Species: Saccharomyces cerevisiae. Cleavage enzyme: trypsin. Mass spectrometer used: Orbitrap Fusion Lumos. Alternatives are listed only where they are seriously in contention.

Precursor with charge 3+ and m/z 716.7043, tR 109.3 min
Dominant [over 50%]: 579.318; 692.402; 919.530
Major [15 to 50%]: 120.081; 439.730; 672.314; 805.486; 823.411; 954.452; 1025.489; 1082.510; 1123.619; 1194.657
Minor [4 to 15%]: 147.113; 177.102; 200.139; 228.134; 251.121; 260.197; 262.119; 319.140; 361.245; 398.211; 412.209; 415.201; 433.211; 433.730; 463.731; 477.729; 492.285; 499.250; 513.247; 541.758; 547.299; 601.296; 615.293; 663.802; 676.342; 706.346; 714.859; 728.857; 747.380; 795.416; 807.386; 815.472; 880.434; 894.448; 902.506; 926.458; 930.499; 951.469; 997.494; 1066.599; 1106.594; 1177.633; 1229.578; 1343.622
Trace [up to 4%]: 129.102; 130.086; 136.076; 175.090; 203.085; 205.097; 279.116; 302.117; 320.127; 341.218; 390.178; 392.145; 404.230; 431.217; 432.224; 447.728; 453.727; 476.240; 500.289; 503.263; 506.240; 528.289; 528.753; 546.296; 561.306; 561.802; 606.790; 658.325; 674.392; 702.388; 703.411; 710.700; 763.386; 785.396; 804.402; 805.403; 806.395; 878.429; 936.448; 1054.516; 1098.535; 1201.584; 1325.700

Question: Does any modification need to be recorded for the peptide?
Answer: No, there is none to report.

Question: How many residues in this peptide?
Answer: Peptide length = 18 residues.

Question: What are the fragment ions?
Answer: {"692.40": "y6", "579.32": "y5", "919.53": "y8", "805.49": "y7", "120.08": "imm F", "1123.62": "y10", "1082.51": "b9", "672.31": "b11 2+", "954.45": "b7", "823.41": "b6", "1194.66": "y11", "1025.49": "b8", "676.34": "b5", "1066.60": "y9", "728.86": "b12 2+", "361.25": "y3", "615.29": "b10 2+", "477.73": "b7 2+", "547.30": "b4", "492.29": "y4", "412.21": "b6 2+", "541.76": "b9 2+", "200.14": "NI-CO internal", "262.12": "FN internal", "513.25": "b8 2+", "997.49": "a8", "1106.59": "y10-NH3", "260.20": "y2", "319.14": "GFN internal", "1229.58": "b10", "1343.62": "b11", "177.10": "GF-CO internal", "926.46": "a7", "795.42": "a6", "251.12": "FM-CO internal", "147.11": "y1", "902.51": "y8-NH3", "663.80": "b11-NH3 2+", "433.21": "ISMT internal", "1177.63": "y11-NH3", "228.13": "NI internal", "805.40": "b6-H2O", "658.33": "b5-H2O", "1201.58": "a10", "432.22": "GFNI internal", "674.39": "y6-H2O", "390.18": "AGFN internal", "1054.52": "a9", "129.10": "y1-H2O", "561.31": "y5-H2O", "320.13": "SMT internal", "785.40": "b13 2+", "130.09": "y1-NH3", "279.12": "FM internal", "936.45": "b7-H2O", "392.15": "FDE internal", "1325.70": "y12", "302.12": "SMT-H2O internal", "341.22": "NII internal", "175.09": "MA-CO internal", "710.70": "prec-H2O 3+", "203.09": "MA internal", "205.10": "GF internal"}

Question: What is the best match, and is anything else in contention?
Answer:
1. KRFDEFMAGFNIISMTLK [almost certain, 99%]

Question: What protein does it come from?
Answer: Structural maintenance of chromosomes protein 4 (SMC4, Q12267), residues 1262 to 1279.

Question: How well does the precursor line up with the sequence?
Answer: The error is +0.1 ppm, given a calculated m/z of 716.7042.

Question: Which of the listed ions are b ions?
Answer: b4, b5, b6, b7, b8, b9, b10, b11, b12 and b13.